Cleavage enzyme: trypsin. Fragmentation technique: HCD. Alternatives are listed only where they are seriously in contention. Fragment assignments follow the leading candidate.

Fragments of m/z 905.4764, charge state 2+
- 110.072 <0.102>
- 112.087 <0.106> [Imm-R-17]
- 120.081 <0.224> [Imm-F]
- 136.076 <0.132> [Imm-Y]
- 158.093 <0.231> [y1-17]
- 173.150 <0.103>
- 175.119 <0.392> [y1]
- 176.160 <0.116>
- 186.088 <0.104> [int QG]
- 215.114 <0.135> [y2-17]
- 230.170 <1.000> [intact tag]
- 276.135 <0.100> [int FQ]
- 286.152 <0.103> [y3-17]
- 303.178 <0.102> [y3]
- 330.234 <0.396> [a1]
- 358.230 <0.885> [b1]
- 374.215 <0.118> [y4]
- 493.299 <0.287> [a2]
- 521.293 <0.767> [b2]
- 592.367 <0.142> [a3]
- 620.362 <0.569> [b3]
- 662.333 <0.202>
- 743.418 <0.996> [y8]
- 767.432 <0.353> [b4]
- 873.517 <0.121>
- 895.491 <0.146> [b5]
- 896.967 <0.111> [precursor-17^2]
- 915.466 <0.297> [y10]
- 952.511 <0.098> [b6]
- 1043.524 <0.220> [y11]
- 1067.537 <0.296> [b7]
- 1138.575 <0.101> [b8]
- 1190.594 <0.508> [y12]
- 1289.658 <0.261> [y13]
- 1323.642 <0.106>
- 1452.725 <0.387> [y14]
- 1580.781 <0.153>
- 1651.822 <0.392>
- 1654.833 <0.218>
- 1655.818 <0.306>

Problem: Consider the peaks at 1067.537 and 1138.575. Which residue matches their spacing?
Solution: Between the peaks lies a gap of 71.038, matching alanine (A), for which the residue mass is 71.037.

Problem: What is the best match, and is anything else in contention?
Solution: (tmt)-QYVFQGDANALAAGR, 99%